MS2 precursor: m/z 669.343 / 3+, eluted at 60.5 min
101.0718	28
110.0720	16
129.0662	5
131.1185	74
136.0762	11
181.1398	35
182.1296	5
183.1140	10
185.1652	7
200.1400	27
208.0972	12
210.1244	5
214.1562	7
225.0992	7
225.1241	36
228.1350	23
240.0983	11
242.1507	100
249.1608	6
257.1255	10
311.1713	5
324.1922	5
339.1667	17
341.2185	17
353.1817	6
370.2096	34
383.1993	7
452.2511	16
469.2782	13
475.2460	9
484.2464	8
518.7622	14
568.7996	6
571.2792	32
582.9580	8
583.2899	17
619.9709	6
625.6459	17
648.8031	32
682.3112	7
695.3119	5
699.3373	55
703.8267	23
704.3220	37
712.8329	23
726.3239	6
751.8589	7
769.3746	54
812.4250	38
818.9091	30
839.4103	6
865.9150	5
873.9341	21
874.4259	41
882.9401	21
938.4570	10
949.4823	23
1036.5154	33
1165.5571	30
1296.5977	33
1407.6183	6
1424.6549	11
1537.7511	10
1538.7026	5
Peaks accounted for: 181.14: y1, 383.20: y3, 484.25: y4, 571.28: y5, 699.34: y6, 812.43: y7, 949.48: y8, 475.25: y8(2+), 1036.52: y9, 518.76: y9(2+), 1165.56: y10, 1296.60: y11, 648.80: y11(2+), 1424.65: y12, 712.83: y12(2+), 1537.75: y13, 769.37: y13(2+), 818.91: y14(2+), 882.94: y15(2+), 242.15: b2, 370.21: b3, 469.28: b4, 682.31: y6-17, 703.83: y12-18(2+), 704.32: y12-17(2+), 873.93: y15-18(2+), 874.43: y15-17(2+), 938.46: y16-17(2+), 225.12: b2-17, 353.18: b3-17, 452.25: b4-17, 214.16: a2, 200.14: internal QV-28, 225.10: internal SH, 228.14: internal QV, 257.13: internal QQ, 341.22: internal QVL, 101.07: immonium Q, 110.07: immonium H
Best hit: LQQVLQMESHIQSTSDR[Label:13C(6)]
Match confidence: 99%
Modified residues: a heavy SILAC label on R17
Formula: C76[13C]6H138N26O30S
Calculated mass: 2004.9994 Da
Intensity explained: 78%
Protein's organism: Homo sapiens
Precursor neutral mass: 2005.007 Da

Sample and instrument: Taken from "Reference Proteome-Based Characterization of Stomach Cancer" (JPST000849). Biological source: Homo sapiens. Experimental condition: strain: SNU-16; material: cells; health: stomach cancer; fraction: fraction 6. Enzyme: trypsin. Run on Q Exactive, fragmented with HCD.